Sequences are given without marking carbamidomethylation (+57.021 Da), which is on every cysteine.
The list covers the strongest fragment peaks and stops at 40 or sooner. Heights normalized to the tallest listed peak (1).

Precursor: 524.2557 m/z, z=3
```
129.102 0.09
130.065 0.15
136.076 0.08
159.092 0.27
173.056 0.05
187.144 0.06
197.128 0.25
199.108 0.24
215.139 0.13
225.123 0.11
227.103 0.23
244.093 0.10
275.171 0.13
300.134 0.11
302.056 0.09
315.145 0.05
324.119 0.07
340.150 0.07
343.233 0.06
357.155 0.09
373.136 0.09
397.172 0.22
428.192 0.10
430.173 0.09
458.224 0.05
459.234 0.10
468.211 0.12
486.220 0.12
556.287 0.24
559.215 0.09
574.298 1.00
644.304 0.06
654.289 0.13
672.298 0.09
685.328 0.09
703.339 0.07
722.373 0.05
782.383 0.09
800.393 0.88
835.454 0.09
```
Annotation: 275.171 = y3 +GAK, 574.298 = y5 +PW(+15.99), 703.339 = y6 +E, 800.393 = y7 +P, 486.220 = b5, 672.298 = b6 +W, 129.102 = y1-H2O, 459.234 = y4-H2O, 685.328 = y6-H2O, 782.383 = y7-H2O, 225.123 = b2-H2O, 340.150 = b3-H2O, 397.172 = b4-H2O, 468.211 = b5-H2O, 654.289 = b6-H2O, 215.139 = a2, 458.224 = a5, 644.304 = a6, 173.056 = internal DG, 197.128 = internal VP, 199.108 = internal PE-CO, 227.103 = internal PE, 244.093 = internal DGA, 300.134 = internal PW(+15.99), 315.145 = internal GAW, 357.155 = internal PW(+15.99)G, 428.192 = internal PW(+15.99)GA, 430.173 = internal DGAW, 159.092 = imm W
Assignment: EIDGAWVPEPW(+15.99)GAK
Chance of being right: 0.35
Not ruled out: anything else, 0.65
Observed mass: 1569.745 Da

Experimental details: Sample: Nitrososphaera viennensis EN76. Sample conditions: strain: EN76; material: membrane fraction; medium: freshwater medium with ammonium chloride and pyruvate; setting: continuous bioreactor culture; extract: n-dodecyl-beta-D-maltoside solubilised membrane proteins, gel bands. The sample was digested using trypsin. Which instrument? Q Exactive HF. The software merged each recognised isotope cluster into one peak at charge 1.